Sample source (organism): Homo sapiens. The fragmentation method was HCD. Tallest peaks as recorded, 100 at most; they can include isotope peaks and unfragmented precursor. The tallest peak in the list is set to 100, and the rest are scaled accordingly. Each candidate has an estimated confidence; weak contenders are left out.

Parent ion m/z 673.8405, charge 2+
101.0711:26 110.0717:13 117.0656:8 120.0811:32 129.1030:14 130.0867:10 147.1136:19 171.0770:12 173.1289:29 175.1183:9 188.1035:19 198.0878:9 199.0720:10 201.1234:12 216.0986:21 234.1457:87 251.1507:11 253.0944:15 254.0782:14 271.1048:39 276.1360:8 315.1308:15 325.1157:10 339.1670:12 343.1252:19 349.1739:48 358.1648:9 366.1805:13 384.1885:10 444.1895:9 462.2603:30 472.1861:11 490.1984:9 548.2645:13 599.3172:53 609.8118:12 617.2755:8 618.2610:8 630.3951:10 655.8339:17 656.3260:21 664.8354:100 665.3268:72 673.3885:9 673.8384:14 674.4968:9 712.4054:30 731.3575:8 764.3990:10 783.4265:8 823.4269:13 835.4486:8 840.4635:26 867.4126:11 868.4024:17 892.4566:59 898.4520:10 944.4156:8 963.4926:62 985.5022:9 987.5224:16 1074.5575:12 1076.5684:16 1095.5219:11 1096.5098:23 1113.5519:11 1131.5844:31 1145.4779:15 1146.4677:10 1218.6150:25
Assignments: 101.07 a(1)+, 110.07 H immonium, 120.08 F immonium, 129.10 y(1)-H2O+, 130.09 y(1)-NH3+, 147.11 y(1)+, 188.10 a(2)+, 198.09 b(2)-H2O+, 199.07 b(2)-NH3+, 216.10 b(2)+, 234.15 y(2)+, 251.15 internal LH, 276.14 internal FQ, 343.13 b(4)-NH3+, 349.17 y(3)+, 366.18 internal HLD, 462.26 y(4)+, 490.20 b(5)-NH3+, 548.26 b(10)-H2O++, 599.32 y(5)+, 609.81 y(11)++, 617.28 b(6)-H2O+, 618.26 b(6)-NH3+, 664.84 p-H2O++, 665.33 p-NH3++, 673.84 p++, 712.41 y(6)+, 823.43 y(7)-NH3+, 840.46 y(7)+, 867.41 b(8)-H2O+, 868.40 b(8)-NH3+, 987.52 y(8)+, 1074.56 y(9)+, 1095.52 b(10)-H2O+, 1096.51 b(10)-NH3+, 1131.58 y(10)+, 1218.62 y(11)+
Leading candidate: QSGSFQLHLDSK
Probability: 0.99
Alternatives: none found
Mods: none; Chemical formula: C58H91N17O20; Calculated mass: 1345.6626 Da; Matched intensity: 63%; Protein match: Thyroglobulin (TG, P01266); Location: 1404-1415; Protein's organism: Homo sapiens; Measured neutral mass: 1345.666 Da